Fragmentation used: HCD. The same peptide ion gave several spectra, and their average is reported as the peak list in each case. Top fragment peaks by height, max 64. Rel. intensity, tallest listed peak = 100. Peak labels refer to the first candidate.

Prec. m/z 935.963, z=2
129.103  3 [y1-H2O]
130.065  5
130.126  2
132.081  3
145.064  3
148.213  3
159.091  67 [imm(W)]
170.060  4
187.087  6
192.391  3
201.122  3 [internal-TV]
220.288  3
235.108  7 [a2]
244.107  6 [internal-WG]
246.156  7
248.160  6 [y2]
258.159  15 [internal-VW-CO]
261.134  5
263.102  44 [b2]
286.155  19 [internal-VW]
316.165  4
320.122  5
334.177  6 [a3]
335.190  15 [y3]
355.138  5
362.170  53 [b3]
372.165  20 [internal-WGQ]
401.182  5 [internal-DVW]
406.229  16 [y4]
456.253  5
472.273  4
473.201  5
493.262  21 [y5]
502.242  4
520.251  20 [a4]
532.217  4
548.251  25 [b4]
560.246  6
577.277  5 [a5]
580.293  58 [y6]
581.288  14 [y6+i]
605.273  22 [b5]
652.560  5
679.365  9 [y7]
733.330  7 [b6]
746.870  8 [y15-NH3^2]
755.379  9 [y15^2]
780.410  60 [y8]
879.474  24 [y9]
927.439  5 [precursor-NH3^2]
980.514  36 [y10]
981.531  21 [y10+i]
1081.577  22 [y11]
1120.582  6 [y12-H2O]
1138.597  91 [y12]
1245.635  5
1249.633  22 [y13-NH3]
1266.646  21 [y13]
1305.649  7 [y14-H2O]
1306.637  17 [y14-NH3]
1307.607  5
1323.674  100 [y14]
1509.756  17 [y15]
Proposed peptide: FDVWGQGTTVTVSSASTK - 0.99
Modifications: none
Matched intensity: 90%
Cleavages seen: 15 of 17
Residues whose order the peaks leave open: F1-D2, T17-K18